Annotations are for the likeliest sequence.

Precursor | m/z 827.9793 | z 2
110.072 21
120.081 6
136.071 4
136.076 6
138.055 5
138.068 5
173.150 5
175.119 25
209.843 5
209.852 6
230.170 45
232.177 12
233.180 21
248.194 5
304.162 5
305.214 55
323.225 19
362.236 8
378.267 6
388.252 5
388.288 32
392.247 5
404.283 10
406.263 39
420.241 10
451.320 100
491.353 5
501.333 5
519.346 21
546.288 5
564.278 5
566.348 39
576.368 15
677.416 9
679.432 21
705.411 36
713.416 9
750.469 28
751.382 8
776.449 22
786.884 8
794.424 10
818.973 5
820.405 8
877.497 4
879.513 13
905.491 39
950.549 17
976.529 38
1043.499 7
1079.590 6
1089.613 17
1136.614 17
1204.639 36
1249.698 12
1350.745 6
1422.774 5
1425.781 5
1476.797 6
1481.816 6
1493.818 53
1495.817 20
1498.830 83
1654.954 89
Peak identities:
451.320: y(1) +K[TMTpro]
566.348: y(2) +D
679.432: y(3) +L
750.469: y(4) +A
879.513: y(5) +E
950.549: y(6) +A
1079.590: y(7) +Q[Deamidated]
1136.614: y(8) +G
1249.698: y(9) +L
406.263: b(1) +[TMTpro]-T
519.346: b(2) +L
576.368: b(3) +G
705.411: b(4) +Q[Deamidated]
776.449: b(5) +A
905.491: b(6) +E
976.529: b(7) +A
1089.613: b(8) +L
1204.639: b(9) +D
501.333: b(2)-H2O
378.267: a(1)
491.353: a(2)
677.416: a(4)
877.497: a(6)
818.973: p-H2O(2+)
1654.954: p
305.214: cleaved tag
ID: [TMTpro]-TLGQ[Deamidated]AEALDK[TMTpro], 99%
Chemical formula: C60[13C]14H125N13[15N]4O24 | Calculated monoisotopic mass: 1653.9434 Da | Error: +0.4 ppm | Matched intensity: 58% | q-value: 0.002 | Protein: Adenylate kinase 4, mitochondrial (AK4, P27144) | Position in protein: 93-102 | Neutral mass: 1653.944 Da | Order not fixed by the main ion series: none

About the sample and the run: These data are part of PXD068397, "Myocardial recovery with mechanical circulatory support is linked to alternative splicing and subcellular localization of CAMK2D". Origin (species): Homo sapiens. Proteolysis: trypsin. The spectra were recorded on Q Exactive HF-X. Fragments with a clear isotope pattern were recalculated as singly charged ions.